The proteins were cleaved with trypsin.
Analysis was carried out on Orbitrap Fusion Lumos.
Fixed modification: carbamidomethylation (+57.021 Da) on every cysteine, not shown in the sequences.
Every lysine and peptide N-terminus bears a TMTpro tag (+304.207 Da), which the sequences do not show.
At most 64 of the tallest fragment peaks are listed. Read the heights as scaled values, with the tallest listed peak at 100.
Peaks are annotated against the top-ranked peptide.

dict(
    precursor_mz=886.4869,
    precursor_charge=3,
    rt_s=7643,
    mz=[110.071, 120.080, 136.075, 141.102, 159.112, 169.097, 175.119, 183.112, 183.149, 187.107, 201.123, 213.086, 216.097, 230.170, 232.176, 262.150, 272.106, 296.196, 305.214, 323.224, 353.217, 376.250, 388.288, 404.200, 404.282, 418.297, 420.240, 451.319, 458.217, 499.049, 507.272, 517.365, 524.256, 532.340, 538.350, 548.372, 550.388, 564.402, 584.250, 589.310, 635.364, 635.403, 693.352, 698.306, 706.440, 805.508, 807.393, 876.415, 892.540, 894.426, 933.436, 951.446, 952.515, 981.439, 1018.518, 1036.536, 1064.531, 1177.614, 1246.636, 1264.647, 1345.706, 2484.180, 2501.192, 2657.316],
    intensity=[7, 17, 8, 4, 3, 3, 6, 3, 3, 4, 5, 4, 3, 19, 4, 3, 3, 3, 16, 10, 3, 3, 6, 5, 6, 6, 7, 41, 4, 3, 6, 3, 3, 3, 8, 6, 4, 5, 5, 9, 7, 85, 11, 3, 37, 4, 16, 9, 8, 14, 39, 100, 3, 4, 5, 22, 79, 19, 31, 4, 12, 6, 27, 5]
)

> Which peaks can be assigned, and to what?
y1+ 451.32, y2+ 538.35, y3+ 635.40, y4+ 706.44, y5+ 805.51, y6+ 892.54, b1+ 420.24, b2+ 507.27, b3+ 693.35, b4+ 807.39, b5+ 894.43, b6+ 951.45, b7+ 1064.53, b8+ 1177.61, b9+ 1264.65, b5-H2O+ 876.42, b6-H2O+ 933.44, b9-H2O+ 1246.64, b10-H2O+ 1345.71, a7+ 1036.54, AP-CO internal 141.10, SV-CO internal 159.11, AP internal 169.10, IS-H2O internal 183.11, SV internal 187.11, IS internal 201.12, intact tag 305.21

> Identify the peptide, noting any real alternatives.
DSWNSGIISVMSALSVAPSK
Match probability: 0.99

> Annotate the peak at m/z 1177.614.
The peak at m/z 1177.614 is b8+: the first 8 residues (DSWNSGII), charge 1+.

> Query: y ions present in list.
y1, y2, y3, y4, y5 and y6.

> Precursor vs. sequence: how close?
The mass error is -0.1 ppm, as the calculated m/z is 886.4870.